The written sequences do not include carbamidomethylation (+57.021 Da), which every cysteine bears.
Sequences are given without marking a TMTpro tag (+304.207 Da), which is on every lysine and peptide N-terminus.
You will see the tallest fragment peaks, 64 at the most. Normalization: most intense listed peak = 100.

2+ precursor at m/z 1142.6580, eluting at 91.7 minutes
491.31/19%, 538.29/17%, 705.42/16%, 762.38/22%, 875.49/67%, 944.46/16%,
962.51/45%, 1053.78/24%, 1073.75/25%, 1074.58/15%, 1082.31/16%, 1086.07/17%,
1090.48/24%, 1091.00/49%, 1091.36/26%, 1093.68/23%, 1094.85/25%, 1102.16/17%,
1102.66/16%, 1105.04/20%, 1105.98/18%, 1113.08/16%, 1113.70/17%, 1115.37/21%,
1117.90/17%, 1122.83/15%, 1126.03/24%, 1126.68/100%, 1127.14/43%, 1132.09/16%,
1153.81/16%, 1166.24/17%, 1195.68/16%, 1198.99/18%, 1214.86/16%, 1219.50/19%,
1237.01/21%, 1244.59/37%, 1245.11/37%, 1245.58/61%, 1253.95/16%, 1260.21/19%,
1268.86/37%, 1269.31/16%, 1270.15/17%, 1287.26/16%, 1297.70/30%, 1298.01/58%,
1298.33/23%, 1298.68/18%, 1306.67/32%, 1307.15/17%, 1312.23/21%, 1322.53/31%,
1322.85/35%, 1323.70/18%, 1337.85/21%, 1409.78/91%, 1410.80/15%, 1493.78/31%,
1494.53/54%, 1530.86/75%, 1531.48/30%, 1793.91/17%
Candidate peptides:
  ADLTGISPSPNLYLSK - probable
Modifications: only the fixed ones
Elemental formula: C91[13C]14H172N20[15N]4O31
Intensity explained: 21%
Bonds covered: 6 of 15
Protein: Serpin B12 (SERPINB12, F7EW13)
Residues: 355-370
Precursor neutral mass: 2283.301 Da
Peak assignments:
mz,ion
491.31,b2
538.29,y2
705.42,b4
762.38,b5
875.49,b6
944.46,b7-H2O
962.51,b7
1322.85,y9
1323.70,y9 M+1
1409.78,y10
1410.80,y10 M+1
1793.91,y14

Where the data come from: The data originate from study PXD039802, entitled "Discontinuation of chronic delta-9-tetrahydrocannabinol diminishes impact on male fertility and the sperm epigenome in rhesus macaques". The biological source of the sample is Macaca mulatta. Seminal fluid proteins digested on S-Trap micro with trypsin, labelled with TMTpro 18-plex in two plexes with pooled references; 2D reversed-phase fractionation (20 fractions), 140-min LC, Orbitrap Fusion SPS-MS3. Sample details: run type: fraction series; material: seminal fluid; mixed conditions: pre-THC, moderate THC, heavy THC and post-discontinuation samples plus pooled reference. Protease for the digest: trypsin. The peptides were measured on Orbitrap Fusion. Fragment masses are of low resolution, good to about 0.5 m/z.